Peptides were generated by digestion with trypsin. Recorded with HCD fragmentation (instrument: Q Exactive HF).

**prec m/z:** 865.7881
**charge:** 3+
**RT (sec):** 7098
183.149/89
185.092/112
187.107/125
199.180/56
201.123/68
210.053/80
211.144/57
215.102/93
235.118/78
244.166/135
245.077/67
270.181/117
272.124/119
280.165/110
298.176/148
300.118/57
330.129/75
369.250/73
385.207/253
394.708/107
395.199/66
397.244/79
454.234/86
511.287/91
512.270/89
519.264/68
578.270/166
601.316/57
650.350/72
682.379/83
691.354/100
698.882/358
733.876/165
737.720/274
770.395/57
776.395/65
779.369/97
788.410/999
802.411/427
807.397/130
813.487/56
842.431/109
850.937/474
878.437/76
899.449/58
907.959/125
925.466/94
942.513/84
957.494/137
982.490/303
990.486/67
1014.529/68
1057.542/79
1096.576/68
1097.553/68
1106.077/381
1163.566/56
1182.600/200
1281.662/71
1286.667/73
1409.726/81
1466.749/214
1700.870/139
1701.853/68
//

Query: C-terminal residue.
Arginine, R.

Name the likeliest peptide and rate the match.
LGVDPSLVNPHGGAVSIGHPIGMSGAR [99%]

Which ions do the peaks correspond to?
y6 at 578.27, y7 at 691.35, y8 at 788.41, y8²⁺ at 394.71, y9 at 925.47, y10 at 982.49, y12 at 1182.60, y13 at 1281.66, y15 at 1409.73, y16 at 1466.75, y16²⁺ at 733.88, y17²⁺ at 802.41, y18 at 1700.87, y18²⁺ at 850.94, y19²⁺ at 907.96, y20²⁺ at 957.49, y22²⁺ at 1057.54, y23²⁺ at 1106.08, b3 at 270.18, b4 at 385.21, b7 at 682.38, y8-H2O at 770.40, y9-H2O²⁺ at 454.23, y18-NH3²⁺ at 842.43, y19-NH3²⁺ at 899.45, y23-NH3²⁺ at 1097.55, int. PI-CO at 183.15, int. PS at 185.09, int. VS at 187.11, int. SL at 201.12, int. PI at 211.14, int. VD at 215.10, int. PH at 235.12, int. GVD at 272.12, int. PSL-H2O at 280.17, int. PSL at 298.18, int. DPS at 300.12, int. PSLV at 397.24, int. PSLVN at 511.29, int. PHGGAV at 519.26